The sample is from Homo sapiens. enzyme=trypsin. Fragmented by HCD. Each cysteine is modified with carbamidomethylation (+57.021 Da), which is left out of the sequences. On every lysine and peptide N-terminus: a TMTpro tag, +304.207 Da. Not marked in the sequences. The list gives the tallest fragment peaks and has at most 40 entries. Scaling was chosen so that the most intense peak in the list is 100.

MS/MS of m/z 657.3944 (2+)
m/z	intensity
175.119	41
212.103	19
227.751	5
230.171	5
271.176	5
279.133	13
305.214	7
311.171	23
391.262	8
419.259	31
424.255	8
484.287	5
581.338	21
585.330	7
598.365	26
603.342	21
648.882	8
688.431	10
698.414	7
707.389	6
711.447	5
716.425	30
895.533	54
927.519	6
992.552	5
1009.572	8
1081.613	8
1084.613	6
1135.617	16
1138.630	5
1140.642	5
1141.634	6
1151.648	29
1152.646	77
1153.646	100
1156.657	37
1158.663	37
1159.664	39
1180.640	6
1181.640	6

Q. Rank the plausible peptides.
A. NPSIPNVLR, probability 0.99

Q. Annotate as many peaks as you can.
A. 175.119 -> y1, 598.365 -> y5, 711.447 -> y6, 895.533 -> y8, 419.259 -> b1, 603.342 -> b3, 716.425 -> b4, 927.519 -> b6, 271.176 -> y2-NH3, 484.287 -> y4-NH3, 581.338 -> y5-NH3, 585.330 -> b3-H2O, 698.414 -> b4-H2O, 391.262 -> a1, 688.431 -> a4, 648.882 -> p-NH3 2+, 311.171 -> int. PNV, 424.255 -> int. IPNV, 305.214 -> whole tag

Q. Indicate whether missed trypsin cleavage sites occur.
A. Zero missed sites.

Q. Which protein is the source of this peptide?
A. N-acyl-phosphatidylethanolamine-hydrolyzing phospholipase D (NAPEPLD, Q6IQ20), residues 74 to 82.

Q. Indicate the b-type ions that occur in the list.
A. b1, b3, b4 and b6.

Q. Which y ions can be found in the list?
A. y1, y5, y6 and y8.